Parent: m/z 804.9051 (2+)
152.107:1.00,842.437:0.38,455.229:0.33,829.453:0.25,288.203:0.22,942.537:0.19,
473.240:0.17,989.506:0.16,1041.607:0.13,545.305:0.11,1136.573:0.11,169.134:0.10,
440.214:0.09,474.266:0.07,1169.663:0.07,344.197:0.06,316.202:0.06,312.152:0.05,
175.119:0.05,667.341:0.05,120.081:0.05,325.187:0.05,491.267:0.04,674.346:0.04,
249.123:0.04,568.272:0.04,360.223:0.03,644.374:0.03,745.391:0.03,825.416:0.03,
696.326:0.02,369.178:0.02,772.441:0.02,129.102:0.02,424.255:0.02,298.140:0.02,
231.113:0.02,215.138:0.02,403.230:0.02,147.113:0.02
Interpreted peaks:
147.113,y1
360.223,y4
474.266,y5
545.305,y6
674.346,y7
745.391,y8
842.437,y9
989.506,y10
1136.573,y11
473.240,b3
568.272,b9++
129.102,y1-H2O
825.416,y9-NH3
455.229,b3-H2O
249.123,a2
298.140,internal-PAE
369.178,internal-PAEA
491.267,internal-FK[Crotonyl]F
120.081,F immonium
Rank 1: EFK[Crotonyl]FFPAEANGGVK (0.99)
Theoretical neutral mass: 1607.7984 Da
Explained intensity: 41%
Cleavages seen: 9 of 13
Source protein: KHG/KDPG aldolase (eda, P0A957)
Taxon: Escherichia coli

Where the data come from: The sample originates from Escherichia coli. The sample: material: whole-cell protein; genotype: wild type; extract: crotonyl-lysine peptide enrichment. The digestion used trypsin. For these measurements the instrument was Q Exactive and fragmentation was done by HCD.